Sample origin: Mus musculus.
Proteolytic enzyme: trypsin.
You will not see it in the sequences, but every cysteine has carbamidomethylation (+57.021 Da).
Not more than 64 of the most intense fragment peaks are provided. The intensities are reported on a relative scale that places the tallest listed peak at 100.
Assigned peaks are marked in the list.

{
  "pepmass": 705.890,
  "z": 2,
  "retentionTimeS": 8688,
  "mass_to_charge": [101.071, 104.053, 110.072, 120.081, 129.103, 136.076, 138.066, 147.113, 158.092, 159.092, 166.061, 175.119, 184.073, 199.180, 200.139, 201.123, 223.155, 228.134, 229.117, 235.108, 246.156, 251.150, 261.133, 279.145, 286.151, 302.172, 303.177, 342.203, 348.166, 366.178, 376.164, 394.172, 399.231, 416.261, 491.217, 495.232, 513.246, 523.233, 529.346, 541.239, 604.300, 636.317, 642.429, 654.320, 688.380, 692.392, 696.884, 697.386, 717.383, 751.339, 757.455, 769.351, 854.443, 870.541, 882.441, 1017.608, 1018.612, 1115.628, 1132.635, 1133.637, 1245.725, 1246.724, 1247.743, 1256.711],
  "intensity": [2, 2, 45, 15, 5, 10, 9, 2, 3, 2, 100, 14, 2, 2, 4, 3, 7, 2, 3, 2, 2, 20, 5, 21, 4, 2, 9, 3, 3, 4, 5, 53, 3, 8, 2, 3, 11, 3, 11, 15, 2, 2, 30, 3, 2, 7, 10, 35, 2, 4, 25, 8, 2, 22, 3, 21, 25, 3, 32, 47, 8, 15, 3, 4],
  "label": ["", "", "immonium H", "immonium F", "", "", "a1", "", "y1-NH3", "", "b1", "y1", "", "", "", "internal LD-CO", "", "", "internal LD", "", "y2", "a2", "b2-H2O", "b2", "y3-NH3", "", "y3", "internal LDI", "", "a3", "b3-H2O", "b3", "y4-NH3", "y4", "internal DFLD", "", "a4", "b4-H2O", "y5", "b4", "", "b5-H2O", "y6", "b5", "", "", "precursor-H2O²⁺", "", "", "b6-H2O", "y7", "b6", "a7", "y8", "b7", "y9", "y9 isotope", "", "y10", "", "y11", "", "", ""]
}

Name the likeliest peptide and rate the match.
#1 [+27.9949]-HLDFLDILLGAR, 0.90